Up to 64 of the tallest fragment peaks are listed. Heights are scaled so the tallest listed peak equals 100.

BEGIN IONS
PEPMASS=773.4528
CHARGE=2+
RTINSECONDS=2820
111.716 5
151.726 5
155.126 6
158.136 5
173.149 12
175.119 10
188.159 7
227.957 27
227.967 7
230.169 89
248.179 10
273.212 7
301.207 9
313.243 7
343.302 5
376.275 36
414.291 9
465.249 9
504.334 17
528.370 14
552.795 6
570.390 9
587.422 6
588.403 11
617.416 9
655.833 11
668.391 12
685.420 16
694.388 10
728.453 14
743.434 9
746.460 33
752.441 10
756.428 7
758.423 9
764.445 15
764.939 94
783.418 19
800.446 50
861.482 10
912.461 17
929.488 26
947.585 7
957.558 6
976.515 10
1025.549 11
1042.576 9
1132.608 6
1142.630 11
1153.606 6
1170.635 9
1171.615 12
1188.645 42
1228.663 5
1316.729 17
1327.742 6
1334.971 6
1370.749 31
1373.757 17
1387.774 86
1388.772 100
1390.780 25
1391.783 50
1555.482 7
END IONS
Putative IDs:
* (tmt)-ALRDDEIQK(tmt): 0.99
Modified residues: a TMT 6/10/11-plex tag on the N-terminus and a TMT 6/10/11-plex tag on K9; Mass error: -1.1 ppm; Backbone bonds with an ion: 8 of 8; Protein match: Isoleucine--tRNA ligase, cytoplasmic (IleRS, Q8MSW0); Organism: Drosophila melanogaster; Order taken from the database: none
Interpreted peaks:
- 230.169: cleaved tag
- 273.212: a1
- 301.207: b1
- 376.275: y1
- 414.291: b2
- 465.249: b6++
- 504.334: y2
- 570.390: b3
- 617.416: y3
- 668.391: b4-NH3
- 685.420: b4
- 728.453: y4-H2O
- 746.460: y4
- 764.445: parent-H2O++
- 764.939: parent-NH3++
- 783.418: b5-NH3
- 800.446: b5
- 861.482: y5
- 912.461: b6-NH3
- 929.488: b6
- 976.515: y6
- 1025.549: b7-NH3
- 1042.576: b7
- 1132.608: y7
- 1142.630: a8
- 1153.606: b8-NH3
- 1170.635: b8
- 1228.663: y8-NH3

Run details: The sample material stems from Drosophila melanogaster. Proteins were cut into peptides with trypsin. Instrument and fragmentation method: Orbitrap Fusion, HCD.